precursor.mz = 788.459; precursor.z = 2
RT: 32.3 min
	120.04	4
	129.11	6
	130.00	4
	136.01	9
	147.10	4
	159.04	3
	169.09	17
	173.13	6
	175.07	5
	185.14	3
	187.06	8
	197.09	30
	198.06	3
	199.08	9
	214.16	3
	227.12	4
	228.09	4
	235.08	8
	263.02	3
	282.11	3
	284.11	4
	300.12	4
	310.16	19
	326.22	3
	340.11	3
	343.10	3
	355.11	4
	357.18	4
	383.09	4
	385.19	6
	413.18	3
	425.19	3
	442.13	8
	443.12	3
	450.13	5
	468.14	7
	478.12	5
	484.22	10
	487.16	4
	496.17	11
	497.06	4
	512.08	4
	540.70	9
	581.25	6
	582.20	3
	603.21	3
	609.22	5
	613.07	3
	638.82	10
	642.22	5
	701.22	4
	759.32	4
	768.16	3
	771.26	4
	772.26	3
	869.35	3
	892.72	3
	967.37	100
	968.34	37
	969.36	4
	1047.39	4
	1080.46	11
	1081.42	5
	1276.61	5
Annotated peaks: y1 +R (175.07), y4 +PGL (442.13), y6 +SI (642.22), y7 +E (771.26), y9 +PV (967.37), y9++ (484.22), y10 +I (1080.46), y10++ (540.70), y12 +PV (1276.61), y12++ (638.82), b2 +EG (187.06), b3 +L (300.12), b5 +PV (496.17), b6 +I (609.22), y4-NH3 (425.19), b2-H2O (169.09), b3-H2O (282.11), b5-H2O (478.12), a2 (159.04), a5 (468.14), a6 (581.25), y4 iso1 (443.12), b5 iso1 (497.06), y7 iso1 (772.26), y9 iso1 (968.34), y10 iso1 (1081.42)
Possible identities:
1) EGLPVIPVESIPGLR: 99%
PTMs: none
Calculated monoisotopic mass: 1574.9032 Da
Backbone bonds with an ion: 8 of 14
Organism: Drosophila melanogaster

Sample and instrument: Species listed for the study: Drosophila melanogaster and Homo sapiens. Recorded for this sample: strain: S2. The digesting enzyme was trypsin. Tandem mass spectra were obtained on Orbitrap Fusion. Fragment m/z values are accurate only to about 0.5.